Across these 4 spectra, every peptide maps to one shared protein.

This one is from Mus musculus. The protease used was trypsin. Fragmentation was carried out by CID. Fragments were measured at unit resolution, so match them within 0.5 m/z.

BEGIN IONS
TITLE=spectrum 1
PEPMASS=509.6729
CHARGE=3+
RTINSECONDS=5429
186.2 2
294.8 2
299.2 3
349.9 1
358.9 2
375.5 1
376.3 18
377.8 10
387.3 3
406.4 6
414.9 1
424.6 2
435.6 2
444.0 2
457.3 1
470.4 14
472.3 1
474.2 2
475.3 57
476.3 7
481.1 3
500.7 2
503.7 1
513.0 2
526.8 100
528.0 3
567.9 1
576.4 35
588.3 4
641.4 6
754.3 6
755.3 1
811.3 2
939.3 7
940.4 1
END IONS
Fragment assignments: 376.3 y1 | 475.3 y2 | 588.3 y3 | 358.9 y4^2 | 387.3 y5^2 | 444.0 y6^2 | 641.4 b4 | 754.3 b5 | 377.8 b5^2 | 406.4 b6^2 | 939.3 b7 | 470.4 b7^2 | 526.8 b8^2 | 576.4 b9^2 | 476.3 y2 M+1 | 755.3 b5 M+1 | 940.4 b7 M+1
Best candidate: (+229.16)-LNAILGQIVK(+229.16)
Assignment confidence: 99%

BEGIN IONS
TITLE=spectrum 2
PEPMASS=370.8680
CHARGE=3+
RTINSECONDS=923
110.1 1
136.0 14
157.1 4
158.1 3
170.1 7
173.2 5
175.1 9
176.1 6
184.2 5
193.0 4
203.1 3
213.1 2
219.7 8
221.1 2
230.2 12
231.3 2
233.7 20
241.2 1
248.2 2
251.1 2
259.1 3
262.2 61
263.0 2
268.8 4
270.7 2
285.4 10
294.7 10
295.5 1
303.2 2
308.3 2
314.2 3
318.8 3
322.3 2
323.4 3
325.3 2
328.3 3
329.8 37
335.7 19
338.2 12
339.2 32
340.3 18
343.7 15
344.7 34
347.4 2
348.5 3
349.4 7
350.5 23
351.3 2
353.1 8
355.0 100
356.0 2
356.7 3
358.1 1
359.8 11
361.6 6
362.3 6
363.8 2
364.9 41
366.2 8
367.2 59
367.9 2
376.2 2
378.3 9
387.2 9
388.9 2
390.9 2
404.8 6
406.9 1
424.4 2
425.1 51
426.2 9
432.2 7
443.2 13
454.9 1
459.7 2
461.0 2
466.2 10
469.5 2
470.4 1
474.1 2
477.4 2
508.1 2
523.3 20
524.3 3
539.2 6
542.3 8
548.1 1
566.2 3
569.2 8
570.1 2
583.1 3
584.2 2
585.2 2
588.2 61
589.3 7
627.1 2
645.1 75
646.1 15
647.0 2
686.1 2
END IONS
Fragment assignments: 175.1 y1 | 338.2 y2 | 425.1 y3 | 588.2 y4 | 294.7 y4^2 | 645.1 y5 | 367.2 b1 | 466.2 b2 | 233.7 b2^2 | 523.3 b3 | 262.2 b3^2 | 343.7 b4^2 | 387.2 b5^2 | 378.3 b5-H2O^2 | 339.2 a1 | 364.9 parent-H2O^3 | 136.0 immonium Y | 426.2 y3 M+1 | 524.3 b3 M+1 | 589.3 y4 M+1 | 646.1 y5 M+1
Best candidate: (+229.16)-HVGYSYR
Assignment confidence: 99%

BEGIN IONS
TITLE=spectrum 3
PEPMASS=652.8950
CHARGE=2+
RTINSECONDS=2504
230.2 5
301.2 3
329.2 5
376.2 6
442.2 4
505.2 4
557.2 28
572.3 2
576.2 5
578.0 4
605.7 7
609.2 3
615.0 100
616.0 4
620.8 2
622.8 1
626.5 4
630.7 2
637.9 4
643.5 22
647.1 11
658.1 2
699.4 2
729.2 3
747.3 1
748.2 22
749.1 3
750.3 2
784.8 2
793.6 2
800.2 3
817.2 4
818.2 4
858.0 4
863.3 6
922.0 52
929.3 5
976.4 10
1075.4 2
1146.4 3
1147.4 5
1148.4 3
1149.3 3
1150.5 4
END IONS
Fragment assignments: 376.2 y1 | 505.2 y2 | 576.2 y3 | 647.1 y4 | 748.2 y5 | 863.3 y6 | 976.4 y7 | 329.2 b1 | 442.2 b2 | 557.2 b3 | 729.2 b5 | 800.2 b6 | 929.3 b7 | 301.2 a1 | 643.5 parent-H2O^2 | 749.1 y5 M+1
Best candidate: (+229.16)-VLDTAAEK(+229.16)
Assignment confidence: 99%

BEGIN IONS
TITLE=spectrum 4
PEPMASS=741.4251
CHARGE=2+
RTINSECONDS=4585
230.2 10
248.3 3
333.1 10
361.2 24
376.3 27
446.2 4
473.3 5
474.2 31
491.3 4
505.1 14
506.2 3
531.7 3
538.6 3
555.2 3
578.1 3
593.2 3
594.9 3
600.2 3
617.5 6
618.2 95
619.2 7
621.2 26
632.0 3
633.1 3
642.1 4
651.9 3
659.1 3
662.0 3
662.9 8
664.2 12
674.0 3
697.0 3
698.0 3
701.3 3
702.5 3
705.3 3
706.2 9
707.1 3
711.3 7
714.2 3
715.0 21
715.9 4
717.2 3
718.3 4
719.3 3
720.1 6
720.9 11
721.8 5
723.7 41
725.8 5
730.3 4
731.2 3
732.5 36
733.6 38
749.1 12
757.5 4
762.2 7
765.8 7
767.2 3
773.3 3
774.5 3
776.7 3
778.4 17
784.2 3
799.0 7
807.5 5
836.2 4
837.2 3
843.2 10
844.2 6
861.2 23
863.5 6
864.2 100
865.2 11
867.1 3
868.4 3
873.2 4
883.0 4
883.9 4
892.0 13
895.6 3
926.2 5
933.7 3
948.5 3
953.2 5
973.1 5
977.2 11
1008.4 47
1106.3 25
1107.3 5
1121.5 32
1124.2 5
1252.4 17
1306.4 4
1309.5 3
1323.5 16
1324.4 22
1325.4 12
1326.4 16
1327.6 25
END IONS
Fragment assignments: 376.3 y1 | 505.1 y2 | 618.2 y3 | 733.6 y4 | 861.2 y5 | 1008.4 y6 | 1121.5 y7 | 361.2 b1 | 474.2 b2 | 621.2 b3 | 749.1 b4 | 864.2 b5 | 977.2 b6 | 1106.3 b7 | 600.2 y3-H2O | 843.2 y5-H2O | 333.1 a1 | 446.2 a2 | 593.2 a3 | 732.5 parent-H2O^2 | 506.2 y2 M+1 | 619.2 y3 M+1 | 844.2 y5-H2O M+1 | 865.2 b5 M+1 | 1107.3 b7 M+1
Best candidate: (+229.16)-MLFQDLEK(+229.16)
Assignment confidence: 99%

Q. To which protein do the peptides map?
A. Glutamate receptor 1 (Gria1, P23818).

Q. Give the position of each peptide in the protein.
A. VLDTAAEK (161-168), MLFQDLEK (187-194), LNAILGQIVK (209-218), HVGYSYR (449-455).

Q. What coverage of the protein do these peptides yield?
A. 4% (33 of 907 residues).